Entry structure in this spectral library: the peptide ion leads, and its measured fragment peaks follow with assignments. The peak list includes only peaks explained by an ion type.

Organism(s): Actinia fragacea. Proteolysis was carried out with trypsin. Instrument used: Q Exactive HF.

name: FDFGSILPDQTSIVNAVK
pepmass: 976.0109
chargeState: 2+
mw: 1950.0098
data:
  120.08: 0.218  # imm. F
  201.12: 0.046  # int(SI)
  240.13: 0.042  # int(GSI-H2O)
  258.14: 0.047  # int(GSI)
  263.10: 0.129  # b2
  274.12: 0.065  # int(FGS-H2O)
  292.13: 0.064  # int(FGS)
  317.22: 0.035  # y3
  320.12: 0.056  # int(DFG)
  407.15: 0.078  # int(DFGS)
  431.26: 0.106  # y4
  442.19: 0.051  # int(PDQT)
  467.19: 0.049  # b4
  530.32: 0.095  # y5
  536.21: 0.118  # b5-H2O
  554.22: 0.060  # b5
  586.31: 0.037  # y11²⁺
  639.31: 0.065  # a6
  642.30: 0.076  # int(PDQTSI)
  642.85: 0.042  # y12²⁺
  649.29: 0.153  # b6-H2O
  667.30: 0.089  # b6
  730.44: 0.059  # y7
  762.38: 0.043  # b7-H2O
  780.39: 0.032  # b7
  781.39: 0.032  # b7 13C
  831.48: 0.050  # y8
  959.55: 0.095  # y9
  1074.57: 0.075  # y10
  1153.61: 0.046  # y11-H2O
  1154.60: 0.051  # y11-NH3
  1171.62: 1.000  # y11
  1267.68: 0.037  # y12-NH3
  1284.71: 0.330  # y12
  1397.78: 0.051  # y13
  1398.79: 0.051  # y13 13C
Probability correct: 98%

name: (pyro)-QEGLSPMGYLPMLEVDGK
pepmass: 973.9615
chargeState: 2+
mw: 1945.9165
data:
  104.05: 0.036  # imm. M
  183.11: 0.054  # int(LS-H2O)
  185.09: 0.025  # int(SP)
  201.10: 0.176  # int(PM-CO)
  201.12: 0.039  # int(LS)
  204.13: 0.103  # y2
  229.10: 0.099  # int(PM)
  240.13: 0.069  # int(GLS-H2O)
  241.08: 0.036  # b2
  258.14: 0.121  # int(GLS)
  286.12: 0.140  # int(PMG)
  298.10: 0.037  # b3
  319.16: 0.112  # y3
  342.18: 0.044  # int(LPM)
  352.13: 0.027  # int(MGY)
  373.15: 0.053  # int(SPMG)
  383.19: 0.181  # a4
  411.19: 0.108  # b4
  418.23: 0.080  # y4
  449.18: 0.154  # int(PMGY)
  471.22: 0.070  # int(PMLE)
  480.21: 0.324  # b5-H2O
  498.22: 0.434  # b5
  529.26: 0.037  # y5-H2O
  547.27: 0.108  # y5
  562.26: 0.127  # int(PMGYL)
  570.29: 0.063  # int(PMLEV)
  577.26: 0.119  # b6-H2O
  595.27: 0.045  # b6
  660.35: 0.107  # y6
  685.32: 0.130  # int(PMLEVD)
  725.35: 0.141  # y13²⁺
  726.30: 0.045  # b7
  783.33: 0.036  # b8
  870.42: 0.051  # y8-H2O
  888.44: 1.000  # y8
  1001.53: 0.285  # y9
  1164.59: 0.111  # y10
  1221.61: 0.425  # y11
  1352.64: 0.081  # y12
  1449.70: 0.400  # y13
  1536.72: 0.037  # y14
Probability correct: 99%